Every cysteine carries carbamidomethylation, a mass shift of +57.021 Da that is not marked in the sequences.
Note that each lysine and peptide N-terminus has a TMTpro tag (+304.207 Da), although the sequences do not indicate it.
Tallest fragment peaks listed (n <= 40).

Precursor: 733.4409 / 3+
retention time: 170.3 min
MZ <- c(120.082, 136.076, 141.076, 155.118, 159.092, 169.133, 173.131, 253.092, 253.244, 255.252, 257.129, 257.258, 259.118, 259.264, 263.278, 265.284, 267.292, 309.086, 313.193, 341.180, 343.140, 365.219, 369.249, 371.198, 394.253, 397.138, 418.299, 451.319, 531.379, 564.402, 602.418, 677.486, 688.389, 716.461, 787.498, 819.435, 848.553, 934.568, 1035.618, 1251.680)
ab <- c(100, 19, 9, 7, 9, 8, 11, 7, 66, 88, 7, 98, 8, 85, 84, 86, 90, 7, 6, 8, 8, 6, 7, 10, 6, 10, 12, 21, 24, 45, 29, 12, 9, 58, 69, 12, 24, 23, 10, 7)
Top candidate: ILANAFTDTVGNILK
Match probability: 99%
Modified residues: only the fixed ones | Elemental formula: C88[13C]14H170N20[15N]4O28 | Calculated monoisotopic mass: 2197.2967 Da | Precursor mass error: +1.9 ppm | Explained intensity: 36% | Observed mass: 2197.301 Da
Peak annotations: 120.08 is imm. F | 418.30 is b1 | 451.32 is y1 | 531.38 is b2 | 564.40 is y2 | 602.42 is b3 | 677.49 is y3 | 716.46 is b4 | 787.50 is b5 | 848.55 is y5 | 934.57 is b6 | 1035.62 is b7 | 1251.68 is b9

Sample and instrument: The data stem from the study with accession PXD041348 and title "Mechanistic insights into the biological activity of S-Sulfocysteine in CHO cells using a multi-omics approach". Taxonomy: Cricetulus griseus. The sample: run type: fraction series; strain: CHO-K1 GS; material: cells; extract: tryptic peptides, high pH reversed-phase fraction; fraction: fraction 4. Proteins were digested with trypsin. The experiment used timsTOF Pro as its mass spectrometer.